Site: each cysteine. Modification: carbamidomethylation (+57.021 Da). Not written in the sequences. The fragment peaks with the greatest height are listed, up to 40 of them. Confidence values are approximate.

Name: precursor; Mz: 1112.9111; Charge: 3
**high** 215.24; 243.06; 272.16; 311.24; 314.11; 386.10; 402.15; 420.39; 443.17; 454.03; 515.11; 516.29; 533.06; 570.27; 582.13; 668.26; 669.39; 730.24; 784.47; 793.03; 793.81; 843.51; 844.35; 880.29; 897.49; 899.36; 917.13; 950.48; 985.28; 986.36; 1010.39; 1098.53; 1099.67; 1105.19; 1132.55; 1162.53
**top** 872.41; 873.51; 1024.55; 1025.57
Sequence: ASCTITNIGSAGGQWFTPVINHPEVAILGIGR (prob. 0.90)
Modifications: only the fixed ones
Calculated mass: 3335.7085 Da
Matched intensity: 34%
Bonds covered: 8 of 31
Protein's organism: Bacillus subtilis
Observed mass: 3335.711 Da
Fragment ions: 402.15 (y4), 515.11 (y5), 533.06 (b5), 730.24 (b7-H2O), 793.03 (y15++), 843.51 (y16++), 844.35 (b8-NH3), 917.13 (y17++), 1010.39 (y18++), 1024.55 (y10), 1025.57 (y10 M+1), 1162.53 (a13)

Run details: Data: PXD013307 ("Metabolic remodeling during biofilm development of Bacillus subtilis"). This one is from Bacillus subtilis subsp. subtilis NCIB 3610 = ATCC 6051 = DSM 10. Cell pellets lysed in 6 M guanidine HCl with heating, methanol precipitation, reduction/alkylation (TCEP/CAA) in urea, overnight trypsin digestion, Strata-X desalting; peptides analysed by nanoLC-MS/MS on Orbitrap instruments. The sample: strain: NCIB 3610; material: pellicle biofilm cells; time: 32 h. Peptides were produced with trypsin as the protease. The experiment used HCD for fragmentation. MS2 resolution: low (0.5 m/z tolerance).